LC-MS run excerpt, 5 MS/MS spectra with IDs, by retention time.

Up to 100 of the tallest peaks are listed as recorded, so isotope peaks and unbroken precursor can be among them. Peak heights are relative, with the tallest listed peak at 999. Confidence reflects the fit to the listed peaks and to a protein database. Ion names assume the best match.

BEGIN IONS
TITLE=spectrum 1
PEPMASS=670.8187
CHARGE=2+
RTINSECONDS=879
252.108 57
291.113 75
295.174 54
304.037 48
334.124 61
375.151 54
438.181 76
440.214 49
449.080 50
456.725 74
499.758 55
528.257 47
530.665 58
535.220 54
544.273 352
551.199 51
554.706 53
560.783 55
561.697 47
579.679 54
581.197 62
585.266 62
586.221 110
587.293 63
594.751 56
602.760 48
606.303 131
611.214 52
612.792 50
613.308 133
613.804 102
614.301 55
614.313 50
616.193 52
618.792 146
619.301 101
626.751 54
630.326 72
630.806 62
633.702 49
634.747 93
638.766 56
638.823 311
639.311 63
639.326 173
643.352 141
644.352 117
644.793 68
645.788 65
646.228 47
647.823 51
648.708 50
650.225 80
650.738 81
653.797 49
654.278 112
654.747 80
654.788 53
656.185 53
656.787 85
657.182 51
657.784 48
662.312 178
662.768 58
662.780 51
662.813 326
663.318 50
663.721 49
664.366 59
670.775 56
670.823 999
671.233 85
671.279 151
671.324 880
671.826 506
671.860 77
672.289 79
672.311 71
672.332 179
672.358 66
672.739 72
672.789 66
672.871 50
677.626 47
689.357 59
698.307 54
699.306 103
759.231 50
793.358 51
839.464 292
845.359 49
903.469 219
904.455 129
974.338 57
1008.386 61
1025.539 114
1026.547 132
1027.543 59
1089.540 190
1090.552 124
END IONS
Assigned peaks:
- 252.108: b2
- 438.181: b3
- 544.273: y5
- 643.352: y6
- 644.352: y6 M+1
- 662.312: precursor-NH3^2+
- 670.823: precursor^2+
- 671.324: precursor^2+ M+1
- 671.826: precursor^2+ M+2
- 698.307: b5
- 839.464: y8-CH4SO
- 903.469: y8
- 1089.540: y9
- 1090.552: y9 M+1
Possible peptides: {"NHWM(+15.99)LVTGNPR": "very high, 99%"}

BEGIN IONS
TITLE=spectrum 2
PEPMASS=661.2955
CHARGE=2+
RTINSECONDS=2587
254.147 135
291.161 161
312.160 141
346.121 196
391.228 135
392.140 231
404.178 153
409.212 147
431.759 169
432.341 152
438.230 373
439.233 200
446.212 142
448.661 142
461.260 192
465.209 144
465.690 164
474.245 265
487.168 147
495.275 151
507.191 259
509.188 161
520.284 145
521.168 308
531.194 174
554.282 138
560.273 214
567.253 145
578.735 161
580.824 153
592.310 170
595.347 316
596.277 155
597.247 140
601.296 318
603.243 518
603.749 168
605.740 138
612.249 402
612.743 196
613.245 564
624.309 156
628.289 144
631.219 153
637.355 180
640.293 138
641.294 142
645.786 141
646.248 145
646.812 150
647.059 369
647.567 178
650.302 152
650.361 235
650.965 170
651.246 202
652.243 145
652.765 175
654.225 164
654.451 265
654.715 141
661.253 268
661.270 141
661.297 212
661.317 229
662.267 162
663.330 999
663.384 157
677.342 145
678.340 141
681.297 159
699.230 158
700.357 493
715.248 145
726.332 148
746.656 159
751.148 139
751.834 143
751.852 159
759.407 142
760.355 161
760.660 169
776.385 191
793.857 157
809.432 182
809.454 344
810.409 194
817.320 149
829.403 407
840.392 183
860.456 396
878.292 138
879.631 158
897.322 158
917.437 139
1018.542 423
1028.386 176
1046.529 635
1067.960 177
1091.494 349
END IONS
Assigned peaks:
- 291.161: y3
- 346.121: b3
- 438.230: y4
- 439.233: y4 M+1
- 601.296: y5
- 661.297: precursor^2+
- 700.357: y6
- 829.403: y7
- 1091.494: y9
Possible peptides: {"TEDFEVYFSGK": "high, 90%"}

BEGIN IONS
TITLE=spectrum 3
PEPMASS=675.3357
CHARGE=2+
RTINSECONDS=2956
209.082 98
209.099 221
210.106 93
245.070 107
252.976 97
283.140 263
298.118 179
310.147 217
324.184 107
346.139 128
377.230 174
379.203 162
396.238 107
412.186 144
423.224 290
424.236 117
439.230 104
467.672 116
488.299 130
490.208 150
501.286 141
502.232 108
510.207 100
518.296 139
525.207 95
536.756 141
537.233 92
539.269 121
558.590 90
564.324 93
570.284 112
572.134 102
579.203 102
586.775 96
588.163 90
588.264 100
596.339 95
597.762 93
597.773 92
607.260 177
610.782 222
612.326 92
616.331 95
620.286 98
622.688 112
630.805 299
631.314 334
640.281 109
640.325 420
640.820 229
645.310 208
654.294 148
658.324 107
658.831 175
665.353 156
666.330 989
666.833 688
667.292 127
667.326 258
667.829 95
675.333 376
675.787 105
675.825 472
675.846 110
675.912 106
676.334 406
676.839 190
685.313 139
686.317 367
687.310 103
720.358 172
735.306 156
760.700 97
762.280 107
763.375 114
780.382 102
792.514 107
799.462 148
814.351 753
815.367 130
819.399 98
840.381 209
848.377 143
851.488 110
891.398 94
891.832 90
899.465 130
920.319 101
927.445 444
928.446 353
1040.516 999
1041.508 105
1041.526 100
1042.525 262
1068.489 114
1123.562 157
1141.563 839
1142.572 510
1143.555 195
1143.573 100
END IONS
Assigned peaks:
- 209.099: b2
- 310.147: b3
- 570.284: y4
- 630.805: y10-H2O^2+
- 665.353: b6
- 666.330: precursor-H2O^2+
- 666.833: precursor-H2O^2+ M+1
- 675.333: precursor^2+
- 685.313: y5
- 780.382: b7
- 814.351: y6
- 927.445: b8
- 928.446: b8 M+1
- 1040.516: y8
- 1041.526: y8 M+1
- 1123.562: y9-H2O
- 1141.563: y9
- 1142.572: y9 M+1
- 1143.573: y9 M+2
Possible peptides: {"AHTLLEDFEFK": "very high, 99%"}

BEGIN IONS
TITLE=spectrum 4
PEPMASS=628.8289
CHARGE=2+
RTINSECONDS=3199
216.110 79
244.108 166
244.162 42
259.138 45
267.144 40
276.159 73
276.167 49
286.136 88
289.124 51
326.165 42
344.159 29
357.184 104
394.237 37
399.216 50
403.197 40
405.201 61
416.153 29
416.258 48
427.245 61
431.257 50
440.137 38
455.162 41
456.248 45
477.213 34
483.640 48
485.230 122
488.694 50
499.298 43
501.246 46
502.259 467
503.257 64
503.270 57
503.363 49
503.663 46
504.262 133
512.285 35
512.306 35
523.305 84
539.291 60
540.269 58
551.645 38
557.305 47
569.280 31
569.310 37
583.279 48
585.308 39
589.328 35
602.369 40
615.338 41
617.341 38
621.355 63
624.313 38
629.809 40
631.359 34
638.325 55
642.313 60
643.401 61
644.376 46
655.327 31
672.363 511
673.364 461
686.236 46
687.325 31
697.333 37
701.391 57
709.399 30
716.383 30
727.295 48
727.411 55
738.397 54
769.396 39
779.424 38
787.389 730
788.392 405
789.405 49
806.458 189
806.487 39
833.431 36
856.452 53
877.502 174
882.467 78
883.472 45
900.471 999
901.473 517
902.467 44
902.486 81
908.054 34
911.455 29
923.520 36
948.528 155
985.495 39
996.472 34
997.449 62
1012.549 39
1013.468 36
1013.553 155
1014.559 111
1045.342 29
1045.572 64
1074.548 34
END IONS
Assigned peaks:
- 216.110: a2
- 244.108: b2
- 259.138: y2-NH3
- 276.167: y2
- 286.136: int LDG
- 357.184: b3
- 405.201: y3
- 485.230: y4-NH3
- 502.259: y4
- 503.257: y4 M+1
- 557.305: a5
- 585.308: b5
- 615.338: y5
- 624.313: b6-H2O
- 642.313: b6
- 655.327: y6-NH3
- 672.363: y6
- 769.396: y7-H2O
- 787.389: y7
- 788.392: y7 M+1
- 882.467: y8-H2O
- 883.472: y8-H2O M+1
- 900.471: y8
- 901.473: y8 M+1
- 1013.553: y9
- 1014.559: y9 M+1
Possible peptides: {"GWILDGIPETR": "very high, 99%"}

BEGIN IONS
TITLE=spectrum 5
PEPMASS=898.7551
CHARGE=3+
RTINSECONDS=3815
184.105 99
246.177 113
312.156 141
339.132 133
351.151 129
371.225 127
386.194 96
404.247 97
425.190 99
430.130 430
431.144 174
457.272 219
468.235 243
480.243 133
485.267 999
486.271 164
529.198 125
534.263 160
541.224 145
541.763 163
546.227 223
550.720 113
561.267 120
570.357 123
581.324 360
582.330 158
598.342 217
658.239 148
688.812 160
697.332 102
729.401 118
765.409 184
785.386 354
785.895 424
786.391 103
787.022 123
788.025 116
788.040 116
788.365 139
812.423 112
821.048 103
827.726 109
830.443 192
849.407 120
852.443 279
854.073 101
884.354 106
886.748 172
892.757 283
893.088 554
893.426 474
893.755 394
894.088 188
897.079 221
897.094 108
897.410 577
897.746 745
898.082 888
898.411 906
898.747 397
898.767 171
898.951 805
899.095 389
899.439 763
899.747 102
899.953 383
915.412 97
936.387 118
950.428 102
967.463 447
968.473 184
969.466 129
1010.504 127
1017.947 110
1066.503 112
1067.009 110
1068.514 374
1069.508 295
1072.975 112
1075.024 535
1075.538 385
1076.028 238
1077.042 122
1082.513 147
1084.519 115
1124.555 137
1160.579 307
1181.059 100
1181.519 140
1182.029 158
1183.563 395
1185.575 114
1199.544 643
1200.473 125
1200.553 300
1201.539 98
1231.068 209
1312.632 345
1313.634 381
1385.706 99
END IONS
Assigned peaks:
- 430.130: b4-NH3
- 529.198: b5-NH3
- 534.263: y4
- 541.763: y9^2+
- 546.227: b5
- 658.239: b6-NH3
- 697.332: y5
- 892.757: precursor-H2O^3+
- 893.088: precursor-NH3^3+
- 893.426: precursor-NH3^3+ M+1
- 893.755: precursor-NH3^3+ M+2
- 894.088: precursor-NH3^3+ M+3
- 936.387: b8
- 1010.504: y17^2+
- 1066.503: y18-NH3^2+
- 1067.009: y18-NH3^2+ M+1
- 1075.024: y18^2+
- 1082.513: y9
- 1124.555: y19^2+
- 1183.563: y10
- 1231.068: b21^2+
Possible peptides: {"QSC(+57.02)AVENFYVLTVTGQSLYHYSK": "high, 90%"}

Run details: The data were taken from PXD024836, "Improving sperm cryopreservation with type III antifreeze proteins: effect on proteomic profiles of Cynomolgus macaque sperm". Digestion of the proteins employed trypsin. Acquisition instrument: timsTOF Pro.